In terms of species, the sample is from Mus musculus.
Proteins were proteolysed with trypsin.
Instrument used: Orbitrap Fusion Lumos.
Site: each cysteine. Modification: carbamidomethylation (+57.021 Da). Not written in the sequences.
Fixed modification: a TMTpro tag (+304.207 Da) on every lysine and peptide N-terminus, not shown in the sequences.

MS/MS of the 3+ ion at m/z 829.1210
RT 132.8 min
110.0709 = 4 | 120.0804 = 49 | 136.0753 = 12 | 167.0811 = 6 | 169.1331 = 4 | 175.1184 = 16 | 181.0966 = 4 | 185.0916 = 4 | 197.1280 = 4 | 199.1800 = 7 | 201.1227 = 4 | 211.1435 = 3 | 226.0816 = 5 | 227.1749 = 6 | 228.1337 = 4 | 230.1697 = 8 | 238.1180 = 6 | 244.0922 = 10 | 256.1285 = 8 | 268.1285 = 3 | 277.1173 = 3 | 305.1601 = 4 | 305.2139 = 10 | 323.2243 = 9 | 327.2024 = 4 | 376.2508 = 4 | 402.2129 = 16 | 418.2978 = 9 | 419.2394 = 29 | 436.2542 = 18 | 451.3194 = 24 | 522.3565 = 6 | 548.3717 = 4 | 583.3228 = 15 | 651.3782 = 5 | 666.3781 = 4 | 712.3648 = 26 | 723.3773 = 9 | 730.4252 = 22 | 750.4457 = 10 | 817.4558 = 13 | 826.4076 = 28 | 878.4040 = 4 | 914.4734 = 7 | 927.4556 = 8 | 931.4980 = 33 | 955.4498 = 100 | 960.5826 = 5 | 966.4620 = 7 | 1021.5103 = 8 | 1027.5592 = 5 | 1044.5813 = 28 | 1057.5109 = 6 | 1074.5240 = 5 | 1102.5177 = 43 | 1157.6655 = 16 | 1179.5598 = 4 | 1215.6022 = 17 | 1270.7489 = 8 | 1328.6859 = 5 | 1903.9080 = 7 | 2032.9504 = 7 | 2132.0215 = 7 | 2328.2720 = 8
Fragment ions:
- y_1, 175.1184
- y_3, 419.2394
- y_6, 730.4252
- y_7, 817.4558
- y_8, 931.4980
- y_9, 1044.5813
- y_10, 1157.6655
- y_11, 1270.7489
- b_1, 436.2542
- b_2, 583.3228
- b_3, 712.3648
- b_4, 826.4076
- b_5, 955.4498
- b_6, 1102.5177
- b_7, 1215.6022
- b_8, 1328.6859
- y_2-NH3, 305.1601
- y_3-NH3, 402.2129
- y_8-NH3, 914.4734
- y_9-NH3, 1027.5592
- a_5, 927.4556
- a_6, 1074.5240
- int SP-H2O, 167.0811
- int SP, 185.0916
- int LL-CO, 199.1800
- int IP, 211.1435
- int EN-H2O, 226.0816
- int LL, 227.1749
- int LN, 228.1337
- int EN, 244.0922
- int FE, 277.1173
- F immonium, 120.0804
- tag ion, 305.2139
First choice: MFENEFLLLLNSPTIPFR - almost certain
Modifications: only the fixed ones
Elemental formula: C111[13C]7H182N24[15N]2O30S
Explained intensity: 73%
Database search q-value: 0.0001
Protein: Active breakpoint cluster region-related protein (Abr, Q5SSL4)
Location: 411-428
Neutral mass: 2484.341 Da